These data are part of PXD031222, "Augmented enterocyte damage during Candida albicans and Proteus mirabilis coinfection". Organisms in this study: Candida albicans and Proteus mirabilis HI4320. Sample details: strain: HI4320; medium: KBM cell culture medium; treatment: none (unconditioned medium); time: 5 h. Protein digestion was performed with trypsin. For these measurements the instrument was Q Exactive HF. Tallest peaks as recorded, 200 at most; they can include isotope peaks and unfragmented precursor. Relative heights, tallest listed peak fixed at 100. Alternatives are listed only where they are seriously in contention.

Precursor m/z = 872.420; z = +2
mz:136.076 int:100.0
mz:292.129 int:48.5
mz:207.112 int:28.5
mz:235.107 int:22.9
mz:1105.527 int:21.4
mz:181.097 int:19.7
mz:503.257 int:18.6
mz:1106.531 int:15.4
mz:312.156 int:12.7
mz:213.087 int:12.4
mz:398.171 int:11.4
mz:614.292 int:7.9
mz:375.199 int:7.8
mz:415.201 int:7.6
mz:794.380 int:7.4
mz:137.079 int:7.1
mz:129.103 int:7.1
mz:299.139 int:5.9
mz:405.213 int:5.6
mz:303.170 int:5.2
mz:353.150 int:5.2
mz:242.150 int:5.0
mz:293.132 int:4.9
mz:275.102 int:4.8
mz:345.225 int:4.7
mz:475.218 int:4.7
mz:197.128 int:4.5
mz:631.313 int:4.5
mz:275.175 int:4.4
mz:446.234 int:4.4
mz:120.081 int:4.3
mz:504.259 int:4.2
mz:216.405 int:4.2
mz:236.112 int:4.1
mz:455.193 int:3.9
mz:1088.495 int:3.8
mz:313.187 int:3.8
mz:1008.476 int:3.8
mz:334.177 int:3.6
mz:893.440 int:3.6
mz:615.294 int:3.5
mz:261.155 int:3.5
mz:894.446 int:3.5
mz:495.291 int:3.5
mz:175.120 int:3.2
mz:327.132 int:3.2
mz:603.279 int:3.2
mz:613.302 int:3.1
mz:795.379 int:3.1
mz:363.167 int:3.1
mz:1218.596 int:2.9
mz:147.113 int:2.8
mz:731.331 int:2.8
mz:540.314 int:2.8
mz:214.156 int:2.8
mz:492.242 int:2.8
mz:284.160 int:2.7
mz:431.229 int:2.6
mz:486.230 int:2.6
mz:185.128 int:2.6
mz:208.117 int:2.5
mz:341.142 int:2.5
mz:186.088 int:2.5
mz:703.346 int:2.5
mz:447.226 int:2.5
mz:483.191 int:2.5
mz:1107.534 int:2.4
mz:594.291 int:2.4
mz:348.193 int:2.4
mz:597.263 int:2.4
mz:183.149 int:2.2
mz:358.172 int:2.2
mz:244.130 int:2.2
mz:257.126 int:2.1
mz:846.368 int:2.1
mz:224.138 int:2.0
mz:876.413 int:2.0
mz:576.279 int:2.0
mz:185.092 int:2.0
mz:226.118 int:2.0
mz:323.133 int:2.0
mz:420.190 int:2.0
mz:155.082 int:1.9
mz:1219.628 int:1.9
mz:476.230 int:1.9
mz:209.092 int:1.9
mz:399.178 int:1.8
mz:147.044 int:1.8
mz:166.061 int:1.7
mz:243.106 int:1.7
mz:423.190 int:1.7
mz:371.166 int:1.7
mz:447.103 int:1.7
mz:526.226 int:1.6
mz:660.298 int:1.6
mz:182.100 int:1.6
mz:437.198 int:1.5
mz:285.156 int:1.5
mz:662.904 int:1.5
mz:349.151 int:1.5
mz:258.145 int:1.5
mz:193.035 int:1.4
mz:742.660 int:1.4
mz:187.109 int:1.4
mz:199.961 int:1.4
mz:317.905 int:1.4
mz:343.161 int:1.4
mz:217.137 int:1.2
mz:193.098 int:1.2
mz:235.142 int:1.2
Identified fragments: 129.103 -> y1-H2O | 136.076 -> Y immonium | 137.079 -> Y immonium isotope | 147.113 -> y1 | 185.092 -> PD-CO internal | 186.088 -> QG internal | 207.112 -> a2 | 208.117 -> a2 isotope | 213.087 -> PD internal | 214.156 -> QL-CO internal | 235.107 -> b2 | 236.112 -> b2 isotope | 242.150 -> QL internal | 243.106 -> GAN internal | 244.130 -> y2-NH3 | 257.126 -> QGA internal | 261.155 -> y2 | 292.129 -> YQ internal | 293.132 -> YQ internal isotope | 299.139 -> YY-CO internal | 312.156 -> PDV internal | 327.132 -> YY internal | 349.151 -> YQG internal | 358.172 -> y3-NH3 | 371.166 -> QGAN internal | 375.199 -> y3 | 398.171 -> b3 | 399.178 -> b3 isotope | 405.213 -> YQL internal | 420.190 -> YQGA internal | 446.234 -> y4 | 447.226 -> y8^2 | 455.193 -> YYQ internal | 475.218 -> PDVY internal | 486.230 -> y5-NH3 | 503.257 -> y5 | 504.259 -> y5 isotope | 526.226 -> b4 | 603.279 -> PDVYQ internal | 614.292 -> y6-NH3 | 615.294 -> y6-NH3 isotope | 631.313 -> y6 | 660.298 -> PDVYQG internal | 794.380 -> y7 | 795.379 -> y7 isotope | 876.413 -> y8-NH3 | 893.440 -> y8 | 894.446 -> y8 isotope | 1008.476 -> y9 | 1088.495 -> y10-NH3 | 1105.527 -> y10 | 1106.531 -> y10 isotope | 1107.534 -> y10 2nd isotope | 1218.596 -> y11
Sequence: AYYQLPDVYQGANNK (0.99)
Modified residues: none | Molecular formula: C79H114N20O25 | Calculated mass: 1742.8264 Da | From protein: Lipoprotein protein (PMI0778, B4EVD0) | Residues: 22-36 | Precursor neutral mass: 1742.825 Da